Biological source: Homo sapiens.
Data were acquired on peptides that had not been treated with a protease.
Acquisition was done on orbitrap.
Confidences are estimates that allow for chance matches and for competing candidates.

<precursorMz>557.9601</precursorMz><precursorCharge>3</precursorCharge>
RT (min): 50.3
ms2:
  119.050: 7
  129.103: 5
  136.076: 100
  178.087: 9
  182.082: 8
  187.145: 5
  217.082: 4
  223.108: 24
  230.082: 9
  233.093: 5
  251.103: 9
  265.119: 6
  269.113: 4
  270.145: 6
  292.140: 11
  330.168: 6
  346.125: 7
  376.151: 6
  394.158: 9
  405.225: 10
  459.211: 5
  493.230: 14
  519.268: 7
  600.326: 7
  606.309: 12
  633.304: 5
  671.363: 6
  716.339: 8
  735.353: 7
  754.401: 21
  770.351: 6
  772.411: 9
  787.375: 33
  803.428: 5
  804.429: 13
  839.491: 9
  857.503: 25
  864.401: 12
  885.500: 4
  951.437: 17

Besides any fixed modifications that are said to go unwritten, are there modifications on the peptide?
The answer is no.

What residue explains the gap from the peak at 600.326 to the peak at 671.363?
Gap of 71.037 observed, consistent with residue mass 71.037 for alanine (A).

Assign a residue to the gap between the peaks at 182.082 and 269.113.
The observed gap, 87.031, agrees with the residue mass of serine (S), 87.032.

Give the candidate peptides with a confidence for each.
RWKEATIPGHLNSY, 0.99

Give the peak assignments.
y1 (182.082); y2 (269.113); y5 (633.304); y7 (787.375); b4 (600.326); b5 (671.363); b6 (772.411); b7 (885.500); y2-H2O (251.103); y7-NH3 (770.351); b6-H2O (754.401); a7 (857.503); PGH internal (292.140); IPGH internal (405.225); PGHLN internal (519.268); imm Y (136.076)

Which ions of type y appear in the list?
y1, y2, y5 and y7.

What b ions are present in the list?
b4, b5, b6 and b7.